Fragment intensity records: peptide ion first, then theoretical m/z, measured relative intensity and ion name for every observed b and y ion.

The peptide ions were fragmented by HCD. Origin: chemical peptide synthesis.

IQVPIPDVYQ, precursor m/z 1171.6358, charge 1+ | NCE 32
147.076 50 y_1
242.150 317 b_2
310.140 203 y_2
341.218 164 b_3
409.208 60 y_3
438.271 67 b_4
524.235 11 y_4
551.355 45 b_5
621.288 999 y_5
734.372 29 y_6
763.435 25 b_7
831.425 259 y_7
862.503 25 b_8
930.493 64 y_8
1025.567 10 b_9

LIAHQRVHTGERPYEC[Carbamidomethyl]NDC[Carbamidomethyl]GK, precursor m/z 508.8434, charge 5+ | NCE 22
147.113 70 y_1
204.134 182 y_2
227.175 692 b_2
240.100 94 y_4++
364.165 817 y_3
377.136 119 y_6++
478.283 287 b_8++
479.192 598 y_4
529.217 282 y_13+++
593.235 488 y_5
596.648 999 b_15+++
649.992 554 b_16+++
688.006 297 b_17+++
702.646 258 y_17+++
726.348 141 b_18+++
742.798 156 y_12++

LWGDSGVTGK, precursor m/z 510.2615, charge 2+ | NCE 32
147.113 77 y_1
204.134 73 y_2
300.171 271 b_2
305.182 185 y_3
357.192 17 b_3
404.250 21 y_4
453.719 77 y_9++
461.272 39 y_5
472.219 7 b_4
548.304 165 y_6
663.331 70 y_7
720.352 999 y_8
906.432 213 y_9

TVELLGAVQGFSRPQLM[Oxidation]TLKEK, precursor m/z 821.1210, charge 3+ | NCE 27
147.113 132 y_1
201.123 273 b_2
330.166 199 b_3
443.250 211 b_4
556.334 84 b_5
775.922 142 y_13++
839.951 193 y_14++
889.485 251 y_15++
922.490 123 b_17++
925.004 140 y_16++
953.514 999 y_17++
1010.056 281 y_18++
1066.598 176 y_19++
1131.120 233 y_20++